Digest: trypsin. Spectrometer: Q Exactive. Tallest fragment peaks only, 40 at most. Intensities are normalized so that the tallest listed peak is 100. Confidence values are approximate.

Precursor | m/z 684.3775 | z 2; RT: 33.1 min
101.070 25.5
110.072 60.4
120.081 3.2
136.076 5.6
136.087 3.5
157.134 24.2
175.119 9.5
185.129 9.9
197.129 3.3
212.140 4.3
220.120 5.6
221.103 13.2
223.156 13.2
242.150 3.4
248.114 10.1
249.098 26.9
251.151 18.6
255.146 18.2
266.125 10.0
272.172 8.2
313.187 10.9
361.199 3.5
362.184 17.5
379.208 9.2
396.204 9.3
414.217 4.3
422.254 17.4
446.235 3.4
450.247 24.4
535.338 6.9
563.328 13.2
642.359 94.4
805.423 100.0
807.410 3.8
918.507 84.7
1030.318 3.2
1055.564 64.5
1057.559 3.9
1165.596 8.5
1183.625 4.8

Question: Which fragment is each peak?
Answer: y1 +R (175.12) | y2 +P (272.17) | y4 +SS (446.24) | y6 +PV (642.36) | y7 +Y (805.42) | y8 +L (918.51) | y9 +H (1055.56) | y10 +Q (1183.63) | b2 +AI (185.13) | b3 +Q (313.19) | b4 +H (450.25) | b5 +L (563.33) | y2-NH3 (255.15) | a2 (157.13) | a4 (422.25) | a5 (535.34) | int PV (197.13) | int HL-CO (223.16) | int IQ (242.15) | int HL (251.15) | int QH (266.13) | int IQH (379.21) | int HLY (414.22) | imm H (110.07) | imm Y (136.08)

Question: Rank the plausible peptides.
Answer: {"AIQHLYPVSSPR": "near certain"}

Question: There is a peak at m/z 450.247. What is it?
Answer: Ion b4 is the peak at m/z 450.247: the first 4 residues (AIQH), charge 1+.

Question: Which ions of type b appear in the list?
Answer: b2, b3, b4 and b5.

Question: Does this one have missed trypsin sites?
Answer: None were missed.